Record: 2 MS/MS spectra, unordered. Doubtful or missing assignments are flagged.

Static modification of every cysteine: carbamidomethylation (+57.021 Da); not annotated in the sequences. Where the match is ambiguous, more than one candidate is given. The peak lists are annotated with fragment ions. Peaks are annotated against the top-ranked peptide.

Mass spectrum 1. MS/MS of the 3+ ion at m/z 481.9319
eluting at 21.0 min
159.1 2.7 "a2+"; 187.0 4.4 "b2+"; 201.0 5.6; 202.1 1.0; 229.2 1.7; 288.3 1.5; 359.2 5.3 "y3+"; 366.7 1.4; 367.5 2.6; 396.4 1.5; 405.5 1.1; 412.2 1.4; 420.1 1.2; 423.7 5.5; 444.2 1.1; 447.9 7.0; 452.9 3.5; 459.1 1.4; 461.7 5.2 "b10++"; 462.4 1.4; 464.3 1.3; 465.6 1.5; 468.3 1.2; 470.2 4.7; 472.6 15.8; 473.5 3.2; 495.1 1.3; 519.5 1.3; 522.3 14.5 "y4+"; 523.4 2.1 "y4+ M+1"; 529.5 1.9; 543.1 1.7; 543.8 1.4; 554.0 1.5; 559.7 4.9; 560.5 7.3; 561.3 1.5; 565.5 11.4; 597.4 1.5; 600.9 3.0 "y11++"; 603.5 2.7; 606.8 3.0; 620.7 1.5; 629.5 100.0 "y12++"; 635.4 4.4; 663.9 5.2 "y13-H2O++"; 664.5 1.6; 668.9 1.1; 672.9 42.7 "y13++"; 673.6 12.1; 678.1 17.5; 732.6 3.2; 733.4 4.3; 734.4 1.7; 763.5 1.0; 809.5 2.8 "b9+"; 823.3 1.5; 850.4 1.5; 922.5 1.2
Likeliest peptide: VSGGGHVSQIYAIR
Confidence: 0.99

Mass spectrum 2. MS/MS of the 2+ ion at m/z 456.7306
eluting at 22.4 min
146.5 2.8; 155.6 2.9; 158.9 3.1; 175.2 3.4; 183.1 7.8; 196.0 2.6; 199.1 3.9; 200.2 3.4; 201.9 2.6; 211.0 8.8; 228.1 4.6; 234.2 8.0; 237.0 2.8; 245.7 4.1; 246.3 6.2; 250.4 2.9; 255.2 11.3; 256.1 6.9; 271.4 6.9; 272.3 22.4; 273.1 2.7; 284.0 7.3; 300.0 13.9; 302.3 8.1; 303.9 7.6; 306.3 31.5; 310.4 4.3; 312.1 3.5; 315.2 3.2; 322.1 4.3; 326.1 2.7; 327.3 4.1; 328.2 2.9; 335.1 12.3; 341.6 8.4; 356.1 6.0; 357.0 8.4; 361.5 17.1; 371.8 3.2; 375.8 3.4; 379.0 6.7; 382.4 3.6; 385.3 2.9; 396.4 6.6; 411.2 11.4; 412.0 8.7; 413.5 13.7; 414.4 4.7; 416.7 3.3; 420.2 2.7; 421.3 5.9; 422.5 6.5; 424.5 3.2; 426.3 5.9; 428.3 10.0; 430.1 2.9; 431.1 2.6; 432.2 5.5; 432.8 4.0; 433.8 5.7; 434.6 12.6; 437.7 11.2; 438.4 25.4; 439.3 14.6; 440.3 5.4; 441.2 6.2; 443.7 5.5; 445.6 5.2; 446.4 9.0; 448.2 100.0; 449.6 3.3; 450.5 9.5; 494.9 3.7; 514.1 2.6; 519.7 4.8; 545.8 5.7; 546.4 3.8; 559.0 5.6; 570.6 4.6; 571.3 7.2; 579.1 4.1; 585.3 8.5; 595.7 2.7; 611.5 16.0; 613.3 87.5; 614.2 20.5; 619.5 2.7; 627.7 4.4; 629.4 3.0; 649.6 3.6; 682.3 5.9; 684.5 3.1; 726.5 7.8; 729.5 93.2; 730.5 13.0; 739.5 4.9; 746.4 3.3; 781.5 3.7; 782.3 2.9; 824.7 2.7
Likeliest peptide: not identified

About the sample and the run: Conditions of this sample: organism: Schizosaccharomyces pombe; treatment: Dri1-Rhs1 complex pull-down. Protease: trypsin. The spectra come from LTQ Orbitrap, and fragmentation was by CID. Fragment tolerance: 0.5 m/z.